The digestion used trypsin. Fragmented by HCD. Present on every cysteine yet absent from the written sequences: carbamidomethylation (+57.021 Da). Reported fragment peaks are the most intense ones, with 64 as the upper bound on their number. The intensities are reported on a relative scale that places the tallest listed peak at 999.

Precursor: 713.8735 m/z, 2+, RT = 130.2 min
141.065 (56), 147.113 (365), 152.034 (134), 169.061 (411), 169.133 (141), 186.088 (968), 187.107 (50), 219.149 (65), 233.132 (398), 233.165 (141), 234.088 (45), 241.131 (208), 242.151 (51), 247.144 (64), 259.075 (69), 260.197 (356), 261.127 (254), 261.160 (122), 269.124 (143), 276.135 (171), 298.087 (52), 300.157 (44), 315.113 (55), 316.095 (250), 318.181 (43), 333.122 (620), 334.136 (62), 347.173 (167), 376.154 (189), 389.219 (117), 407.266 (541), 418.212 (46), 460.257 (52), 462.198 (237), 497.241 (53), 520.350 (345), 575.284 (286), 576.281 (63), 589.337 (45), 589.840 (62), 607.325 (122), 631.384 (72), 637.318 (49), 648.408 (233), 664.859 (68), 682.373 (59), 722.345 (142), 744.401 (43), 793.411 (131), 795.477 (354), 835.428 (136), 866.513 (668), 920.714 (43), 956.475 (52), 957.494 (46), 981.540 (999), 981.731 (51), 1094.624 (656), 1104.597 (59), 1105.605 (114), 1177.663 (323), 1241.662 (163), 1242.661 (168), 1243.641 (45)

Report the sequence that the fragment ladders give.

For the precursor at m/z 713.8735 in charge state 2+, the neutral mass is 1425.732 Da.

Start at 19.018 (water plus a proton) and follow the y series from the C-terminus:
y1 147.113: +128.095 = K
y2 260.197: +113.084 = L/I
y3 407.266: +147.069 = F
y4 520.350: +113.084 = L/I
y5 648.408: +128.058 = Q
y6 795.477: +147.069 = F
y7 866.513: +71.036 = A
y8 981.540: +115.027 = D
y9 1094.624: +113.084 = L/I
y10 1241.662: +147.038 = M(+15.99)
Difference between MH+ and the last y ion: 185.08 = a gap that could be A + N, or G + Q

b series, N-terminal residue first, counted from a proton (1.007):
b2 186.088: +185.081 = a gap that could be A + N, or G + Q
b3 333.122: +147.034 = M(+15.99)

These singly charged ions give only part of the sequence: [185.081]M[Oxidation]LDAFQLFLK. Read L as L or I.

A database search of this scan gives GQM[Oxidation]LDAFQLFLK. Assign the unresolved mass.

GQ weighs 185.080, for the gap of 185.081.
The whole peptide comes to 1425.733 Da, against 1425.732 measured.

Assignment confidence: 0.99
Peak annotations:
- y(1) +K, 147.113
- y(2) +L, 260.197
- y(3) +F, 407.266
- y(4) +L, 520.350
- y(5) +Q, 648.408
- y(6) +F, 795.477
- y(7) +A, 866.513
- y(8) +D, 981.540
- y(9) +L, 1094.624
- y(10) +M[Oxidation], 1241.662
- b(2) +GQ, 186.088
- b(3) +M[Oxidation], 333.122
- y(5)-NH3, 631.384
- y(10)-CH4SO, 1177.663
- b(2)-NH3, 169.061
- b(3)-CH4SO, 269.124
- b(3)-H2O, 315.113
- b(3)-NH3, 316.095
- internal-M[Oxidation]L-CO, 233.132
- internal-LF-CO, 233.165
- internal-QL, 242.151
- internal-M[Oxidation]L, 261.127
- internal-LF, 261.160
- internal-FQ, 276.135
- internal-LDA, 300.157
- internal-AFQ, 347.173
- internal-M[Oxidation]LD, 376.154
- internal-FQL, 389.219
- internal-AFQL, 460.257
- internal-DAFQ, 462.198
- y(10) isotope, 1242.661
Probable co-eluting peptide: VFAYYVADPSAYGVVEFDK, 3+, precursor 714.01. Ions: b(2) 247.144, b(3) 318.181, y(5) 637.318, y(7) 793.411, y(8) 956.475